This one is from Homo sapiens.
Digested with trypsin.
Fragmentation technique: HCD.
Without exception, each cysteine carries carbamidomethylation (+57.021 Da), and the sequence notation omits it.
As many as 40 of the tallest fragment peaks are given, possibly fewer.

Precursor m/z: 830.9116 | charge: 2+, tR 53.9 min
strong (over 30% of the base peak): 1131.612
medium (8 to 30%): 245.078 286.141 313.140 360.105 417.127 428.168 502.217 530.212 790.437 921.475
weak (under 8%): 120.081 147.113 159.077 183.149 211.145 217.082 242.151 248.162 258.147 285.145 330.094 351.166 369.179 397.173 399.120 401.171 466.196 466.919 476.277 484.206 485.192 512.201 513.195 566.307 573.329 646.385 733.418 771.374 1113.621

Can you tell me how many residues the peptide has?
It contains 16 residues.

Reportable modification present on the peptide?
No reportable modification.

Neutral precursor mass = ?
1659.809 Da = 2 × (m/z − 1.00728).

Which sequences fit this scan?
DEDGLPLMGSGIDLTK - near certain

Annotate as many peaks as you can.
- 147.113: y1
- 248.162: y2
- 476.277: y4
- 646.385: y6
- 733.418: y7
- 790.437: y8
- 921.475: y9
- 1131.612: y11
- 566.307: y11++
- 245.078: b2
- 360.105: b3
- 417.127: b4
- 530.212: b5
- 399.120: b4-H2O
- 512.201: b5-H2O
- 217.082: a2
- 502.217: a5
- 183.149: internal LP-CO
- 211.145: internal LP
- 258.147: internal SGI
- 286.141: internal DGL

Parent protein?
WASH complex subunit 3 (WASHC3, Q9Y3C0), residues 2 to 17.

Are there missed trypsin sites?
No site was missed.